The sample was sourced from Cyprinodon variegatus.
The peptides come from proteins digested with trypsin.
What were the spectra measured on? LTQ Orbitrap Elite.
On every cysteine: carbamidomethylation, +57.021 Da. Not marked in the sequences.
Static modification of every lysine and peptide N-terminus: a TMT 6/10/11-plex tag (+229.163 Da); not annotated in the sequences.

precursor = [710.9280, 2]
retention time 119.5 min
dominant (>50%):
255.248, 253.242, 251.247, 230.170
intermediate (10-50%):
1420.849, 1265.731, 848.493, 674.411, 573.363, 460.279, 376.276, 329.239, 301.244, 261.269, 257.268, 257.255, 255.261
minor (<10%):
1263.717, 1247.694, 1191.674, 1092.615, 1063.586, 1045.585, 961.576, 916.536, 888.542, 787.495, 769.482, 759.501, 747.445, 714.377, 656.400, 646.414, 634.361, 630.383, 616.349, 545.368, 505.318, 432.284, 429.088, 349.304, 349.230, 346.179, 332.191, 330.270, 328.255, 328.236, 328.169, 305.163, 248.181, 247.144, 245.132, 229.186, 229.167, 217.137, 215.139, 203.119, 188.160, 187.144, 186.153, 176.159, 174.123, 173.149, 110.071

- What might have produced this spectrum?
  VMITLEEK
ID confidence: high, 99%

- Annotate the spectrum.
  376.276  y1
505.318  y2
634.361  y3
747.445  y4
848.493  y5
961.576  y6
1092.615  y7
329.239  b1
460.279  b2
573.363  b3
674.411  b4
787.495  b5
916.536  b6
1045.585  b7
616.349  y3-H2O
656.400  b4-H2O
769.482  b5-H2O
301.244  a1
432.284  a2
545.368  a3
646.414  a4
759.501  a5
888.542  a6
1420.849  p
328.169  internal MIT-H2O
346.179  internal MIT
230.170  intact tag

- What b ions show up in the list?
  b1, b2, b3, b4, b5, b6 and b7.

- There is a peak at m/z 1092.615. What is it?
  Ion: y7. m/z: 1092.615. Corresponds to the last 7 residues (MITLEEK), charge 1+.

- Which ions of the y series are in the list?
  y1, y2, y3, y4, y5, y6 and y7.

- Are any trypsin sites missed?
  None were missed.